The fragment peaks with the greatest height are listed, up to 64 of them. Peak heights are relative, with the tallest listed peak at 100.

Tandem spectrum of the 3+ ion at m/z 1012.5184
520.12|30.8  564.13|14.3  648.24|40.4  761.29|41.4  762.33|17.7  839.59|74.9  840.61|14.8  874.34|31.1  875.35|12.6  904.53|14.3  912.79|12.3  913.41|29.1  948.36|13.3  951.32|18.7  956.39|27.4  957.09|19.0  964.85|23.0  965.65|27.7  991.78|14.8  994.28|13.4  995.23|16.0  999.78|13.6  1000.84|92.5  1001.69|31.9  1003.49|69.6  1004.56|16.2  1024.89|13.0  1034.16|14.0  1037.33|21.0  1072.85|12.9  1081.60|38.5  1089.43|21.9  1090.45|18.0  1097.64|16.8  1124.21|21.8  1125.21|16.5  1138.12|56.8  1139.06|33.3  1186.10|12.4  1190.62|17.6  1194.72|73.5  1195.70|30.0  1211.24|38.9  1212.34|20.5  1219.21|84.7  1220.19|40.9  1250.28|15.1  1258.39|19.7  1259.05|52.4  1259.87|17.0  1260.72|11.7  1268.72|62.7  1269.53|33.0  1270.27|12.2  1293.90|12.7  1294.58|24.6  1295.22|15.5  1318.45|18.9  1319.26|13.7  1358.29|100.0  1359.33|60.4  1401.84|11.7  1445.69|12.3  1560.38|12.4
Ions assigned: y5 at 520.12, y6 +Q at 648.24, y7 +L at 761.29, y8 +L at 874.34, y9 +Y at 1037.33, y18²⁺ at 964.85, y20²⁺ +KH at 1097.64, y22²⁺ +SV at 1190.62, y23²⁺ +G at 1219.21, y24²⁺ +V at 1268.72, y25²⁺ +V at 1318.45, b21²⁺ at 999.78, b22²⁺ +Y at 1081.60, b23²⁺ +L at 1138.12, b24²⁺ +L at 1194.72, b25²⁺ +Q at 1259.05, b26²⁺ +A at 1294.58, b27²⁺ +Q at 1358.29, b28²⁺ +S at 1401.84, b12-H2O at 1089.43, b18²⁺ or b25³⁺ at 839.59, b19²⁺ or y26³⁺ at 912.79, y7+i at 762.33, y8+i at 875.35
Candidate: ANGGTVVGSVKHPLSASDFSSYLLQAQSSK
ID confidence: 0.99
Monoisotopic mass: 3034.5360 Da; Precursor error: -0.9 ppm; Backbone bonds with an ion: 14 of 29; Measured neutral mass: 3034.533 Da; Order taken from the database: A1-T5, S9-V10, K11-H12, P13-S21, S29-K30

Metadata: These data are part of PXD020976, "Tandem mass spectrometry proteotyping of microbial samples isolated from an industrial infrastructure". Microbial isolates from water of two industrial radionuclide storage pools were cultured and identified by tandem mass spectrometry proteotyping (phylopeptidomics). Each isolate proteome was analysed to determine its taxonomy, with no experimental comparison between conditions. Digestion: trypsin. Instrument used: LTQ Orbitrap. Fragment m/z values are accurate only to about 0.5.